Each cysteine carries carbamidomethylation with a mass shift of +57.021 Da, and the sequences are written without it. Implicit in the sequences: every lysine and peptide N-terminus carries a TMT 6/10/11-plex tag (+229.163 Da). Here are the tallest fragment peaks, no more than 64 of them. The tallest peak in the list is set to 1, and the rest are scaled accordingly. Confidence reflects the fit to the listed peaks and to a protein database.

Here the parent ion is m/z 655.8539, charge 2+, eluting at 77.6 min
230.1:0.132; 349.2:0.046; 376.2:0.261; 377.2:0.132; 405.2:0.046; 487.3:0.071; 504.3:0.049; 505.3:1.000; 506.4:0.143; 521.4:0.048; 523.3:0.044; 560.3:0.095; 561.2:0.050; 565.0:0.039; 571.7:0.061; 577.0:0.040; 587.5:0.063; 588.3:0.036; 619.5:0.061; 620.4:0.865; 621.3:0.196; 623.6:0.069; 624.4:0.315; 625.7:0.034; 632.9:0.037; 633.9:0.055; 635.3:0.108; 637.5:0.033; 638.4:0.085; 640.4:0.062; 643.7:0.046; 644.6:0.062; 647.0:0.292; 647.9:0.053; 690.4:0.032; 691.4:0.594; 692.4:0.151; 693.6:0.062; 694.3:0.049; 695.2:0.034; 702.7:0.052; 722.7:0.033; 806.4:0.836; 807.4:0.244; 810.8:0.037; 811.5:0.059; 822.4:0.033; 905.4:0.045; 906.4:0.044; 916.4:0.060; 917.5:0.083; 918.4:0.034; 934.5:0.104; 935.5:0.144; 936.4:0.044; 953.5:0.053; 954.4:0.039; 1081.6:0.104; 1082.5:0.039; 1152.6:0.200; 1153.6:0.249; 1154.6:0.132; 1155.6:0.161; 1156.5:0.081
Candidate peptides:
* FQDADEK, probability 99%
Calculated monoisotopic mass: 1309.6920 Da | Precursor mass error: +1.0 ppm | Bond coverage: 4 of 6 | Source protein: Endothelin-converting enzyme 1 (ECE1, P42892) | Neutral mass: 1309.693 Da | Residues whose order the peaks leave open: A4-E6
Fragment annotation: a1 at 349.2; y1 at 376.2; b1 at 377.2; y2 or b2 at 505.3; y3 or b3 at 620.4; precursor-H2O²⁺ at 647.0; y4 at 691.4; y4 M+1 at 692.4; y5 at 806.4; y5 M+1 at 807.4; y6-H2O at 916.4; b6-H2O or y6-NH3 at 917.5; y6 at 934.5; b6 at 935.5; b6 M+1 at 936.4

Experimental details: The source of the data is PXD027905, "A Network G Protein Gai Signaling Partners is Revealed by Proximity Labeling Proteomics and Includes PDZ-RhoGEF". Origin (species): Homo sapiens. The study used BioID2 proximity labeling in intact cells to find proteins that selectively interact with the GTP-bound (active) form of Gαi1. Biotinylated proteins from cells expressing BioID2-tagged Gαi1 constructs, including a constitutively active mutant, were compared by TMT 10-plex quantitative proteomics. All conditions are multiplexed in one pooled, fractionated sample. Protease: trypsin. Peptides were fragmented with CID and the spectra were recorded on Orbitrap Fusion. Fragment tolerance: 0.5 m/z.